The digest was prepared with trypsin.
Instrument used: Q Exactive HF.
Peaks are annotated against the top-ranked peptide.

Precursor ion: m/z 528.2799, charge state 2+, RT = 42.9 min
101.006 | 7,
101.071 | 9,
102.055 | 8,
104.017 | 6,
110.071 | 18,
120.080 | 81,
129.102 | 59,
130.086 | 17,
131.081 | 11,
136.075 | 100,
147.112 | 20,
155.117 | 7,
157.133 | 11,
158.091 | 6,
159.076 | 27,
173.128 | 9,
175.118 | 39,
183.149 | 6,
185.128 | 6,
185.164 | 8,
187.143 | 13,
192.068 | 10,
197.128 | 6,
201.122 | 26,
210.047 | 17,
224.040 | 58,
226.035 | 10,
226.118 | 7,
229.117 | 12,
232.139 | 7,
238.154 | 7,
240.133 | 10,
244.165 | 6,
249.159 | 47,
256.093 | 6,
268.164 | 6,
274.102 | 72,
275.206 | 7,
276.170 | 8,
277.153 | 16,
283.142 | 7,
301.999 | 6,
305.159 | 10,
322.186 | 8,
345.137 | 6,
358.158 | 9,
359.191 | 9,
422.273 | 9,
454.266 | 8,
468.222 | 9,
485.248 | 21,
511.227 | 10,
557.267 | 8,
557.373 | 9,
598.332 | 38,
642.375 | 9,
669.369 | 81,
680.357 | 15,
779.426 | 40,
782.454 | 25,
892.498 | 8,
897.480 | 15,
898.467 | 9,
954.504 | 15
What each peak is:
120.080	imm F
131.081	a2
136.075	imm Y
157.133	IA-CO internal
158.091	y1-NH3
159.076	b2
175.118	y1
185.128	IA internal
201.122	DI-CO internal
229.117	DI internal
249.159	IY-CO internal
256.093	b3-H2O
274.102	b3
277.153	IY internal
305.159	y2-NH3
322.186	y2
468.222	y3-NH3
485.248	y3
598.332	y4
669.369	y5
782.454	y6
897.480	y7
954.504	y8
Rank 1: TGDIAIYFR
Certainty: 0.99
PTMs: none; Formula: C49H74N12O14; Calculated mass: 1054.5447 Da; Precursor mass error: +0.5 ppm; Explained intensity: 57%; Cleavages seen: 8 of 8; Neutral mass: 1054.545 Da